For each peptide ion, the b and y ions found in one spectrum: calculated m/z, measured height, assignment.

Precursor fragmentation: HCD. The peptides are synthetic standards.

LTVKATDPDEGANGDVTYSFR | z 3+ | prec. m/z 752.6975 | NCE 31
175.119 35 y1
215.139 32 b2
322.187 13 y2
409.219 31 y3
442.302 7 b4
471.251 11 b9++
513.340 11 b5
535.772 14 b10++
564.283 21 b11++
572.283 49 y4
614.387 13 b6
673.330 100 y5
729.414 60 b7
772.399 61 y6
887.426 34 y7
924.437 12 b18++
941.494 34 b9
944.447 75 y8
1041.487 15 b20++
1058.490 59 y9
1070.536 13 b10
1127.558 16 b11
1129.527 14 y10
1186.549 12 y11
1198.595 9 b12

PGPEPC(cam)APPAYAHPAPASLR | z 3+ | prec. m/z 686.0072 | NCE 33
155.081 18 b2
175.119 11 y1
252.134 4 b3
272.166 4 y5++
356.211 5 y7++
375.235 2 y3
381.177 31 b4
424.741 5 y8++
543.325 16 y5
614.362 7 y6
625.836 5 y12++
638.260 2 b6
673.303 3 b13++
674.362 62 y13++
709.297 11 b7
709.881 12 y14++
711.415 100 y7
757.348 4 b15++
789.896 6 y15++
806.350 3 b8
838.422 25 y16++
841.393 2 b17++
848.474 13 y8
919.511 6 y9
974.440 8 b10
1082.574 4 y10
1137.503 3 b11
1153.611 2 y11
1208.541 13 b12
1250.664 7 y12
1347.717 9 y13
1418.754 2 y14

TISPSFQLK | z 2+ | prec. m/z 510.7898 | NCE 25
147.113 5 y1
215.139 48 b2
260.197 2 y2
302.171 16 b3
360.208 13 y6++
388.255 1 y3
403.724 29 y7++
622.356 5 y5
719.409 33 y6
761.383 2 b7
806.441 100 y7

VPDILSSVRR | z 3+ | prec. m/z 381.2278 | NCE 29
175.119 13 y1
197.128 2 b2
259.164 1 y4++
302.680 5 y5++
312.155 1 b3
331.220 1 y2
359.222 18 y6++
415.764 66 y7++
430.288 1 y3
473.277 100 y8++
517.320 2 y4
521.804 76 y9++
604.353 9 y5
717.437 5 y6
830.521 1 y7
945.548 1 y8

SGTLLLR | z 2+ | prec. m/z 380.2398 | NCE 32
145.061 13 b2
175.119 36 y1
246.108 11 b3
257.689 4 y4++
288.203 32 y2
401.287 100 y3
514.371 61 y4
615.419 22 y5
672.440 15 y6

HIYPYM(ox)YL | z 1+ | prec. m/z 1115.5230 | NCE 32
251.150 75 b2
295.165 11 y2
414.214 100 b3
442.201 36 y3
511.266 4 b4
605.264 9 y4
674.330 14 b5
702.317 95 y5
821.365 14 b6
865.380 76 y6
984.428 6 b7